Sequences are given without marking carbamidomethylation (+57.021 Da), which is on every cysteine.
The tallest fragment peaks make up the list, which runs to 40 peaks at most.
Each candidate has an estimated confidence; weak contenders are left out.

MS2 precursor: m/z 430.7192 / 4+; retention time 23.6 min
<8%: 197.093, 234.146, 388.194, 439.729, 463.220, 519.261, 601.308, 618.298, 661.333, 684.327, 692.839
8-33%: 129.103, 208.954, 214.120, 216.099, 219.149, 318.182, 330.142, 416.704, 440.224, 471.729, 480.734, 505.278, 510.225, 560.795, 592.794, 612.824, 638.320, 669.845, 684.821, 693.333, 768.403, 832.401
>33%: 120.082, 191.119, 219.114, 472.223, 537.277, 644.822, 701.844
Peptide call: AFVNSQIQGHKEM[+15.9949]SK
Confidence: firm
Chemical formula: C73H118N22O24S
Precursor mass error: +3.9 ppm
Bond coverage: 11 of 14
Precursor neutral mass: 1718.848 Da
Residues whose order the peaks leave open: A1-F2, E12-M13, S14-K15
Labelled peaks: 234.146 is y2, 510.225 is y4, 638.320 is y5, 388.194 is y6++, 832.401 is y7, 416.704 is y7++, 480.734 is y8++, 537.277 is y9++, 601.308 is y10++, 644.822 is y11++, 701.844 is y12++, 219.114 is b2, 318.182 is b3, 519.261 is b5, 129.103 is y1-H2O, 768.403 is y7-CH4SO, 471.729 is y8-H2O++, 472.223 is y8-NH3++, 505.278 is y9-CH4SO++, 592.794 is y10-NH3++, 612.824 is y11-CH4SO++, 669.845 is y12-CH4SO++, 692.839 is y12-H2O++, 693.333 is y12-NH3++, 661.333 is b12-H2O++, 191.119 is a2, 214.120 is int(VN), 216.099 is int(SQ), 330.142 is int(NSQ), 120.082 is Imm-F

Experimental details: Sample species: Homo sapiens. Protease for the digest: trypsin. Frag. method: HCD.